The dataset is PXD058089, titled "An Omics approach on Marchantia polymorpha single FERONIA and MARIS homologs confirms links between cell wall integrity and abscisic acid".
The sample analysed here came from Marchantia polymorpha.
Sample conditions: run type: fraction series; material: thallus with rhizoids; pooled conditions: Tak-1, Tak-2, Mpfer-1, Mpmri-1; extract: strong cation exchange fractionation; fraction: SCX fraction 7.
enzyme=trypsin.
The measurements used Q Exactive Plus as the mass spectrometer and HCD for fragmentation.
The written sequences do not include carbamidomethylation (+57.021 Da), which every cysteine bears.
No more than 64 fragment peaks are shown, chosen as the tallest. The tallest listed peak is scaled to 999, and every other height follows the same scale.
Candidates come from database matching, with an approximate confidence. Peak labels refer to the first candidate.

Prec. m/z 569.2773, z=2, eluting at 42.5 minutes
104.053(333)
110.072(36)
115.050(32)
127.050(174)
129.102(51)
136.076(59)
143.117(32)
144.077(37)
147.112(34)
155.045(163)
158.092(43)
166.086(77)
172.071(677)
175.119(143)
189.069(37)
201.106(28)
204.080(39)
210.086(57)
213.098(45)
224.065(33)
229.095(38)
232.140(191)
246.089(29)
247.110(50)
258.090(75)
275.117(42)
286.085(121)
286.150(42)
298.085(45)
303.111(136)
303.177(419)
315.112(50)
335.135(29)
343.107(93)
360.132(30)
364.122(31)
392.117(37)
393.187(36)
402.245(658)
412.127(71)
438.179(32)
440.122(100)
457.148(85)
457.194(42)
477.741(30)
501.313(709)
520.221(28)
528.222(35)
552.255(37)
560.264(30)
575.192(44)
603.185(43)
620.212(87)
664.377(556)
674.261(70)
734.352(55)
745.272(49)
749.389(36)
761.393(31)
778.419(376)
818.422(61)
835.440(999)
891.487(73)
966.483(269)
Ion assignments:
m/z 175.119: y(1)
m/z 232.140: y(2)
m/z 303.177: y(3)
m/z 402.245: y(4)
m/z 501.313: y(5)
m/z 664.377: y(6)
m/z 778.419: y(7)
m/z 835.440: y(8)
m/z 966.483: y(9)
m/z 172.071: b(2)
m/z 303.111: b(3)
m/z 360.132: b(4)
m/z 158.092: y(1)-NH3
m/z 286.150: y(3)-NH3
m/z 761.393: y(7)-NH3
m/z 818.422: y(8)-NH3
m/z 155.045: b(2)-NH3
m/z 286.085: b(3)-NH3
m/z 343.107: b(4)-NH3
m/z 457.148: b(5)-NH3
m/z 620.212: b(6)-NH3
m/z 144.077: a(2)
m/z 275.117: a(3)
m/z 189.069: internal MG
m/z 246.089: internal NM
m/z 335.135: internal GNY
m/z 104.053: Imm-M
m/z 136.076: Imm-Y
Suggested sequence: GNMGNYVVAGR (prob. 99%)
Molecular formula: C47H76N16O15S
Mass error: +0.3 ppm
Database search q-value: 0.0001
Taxon: Marchantia polymorpha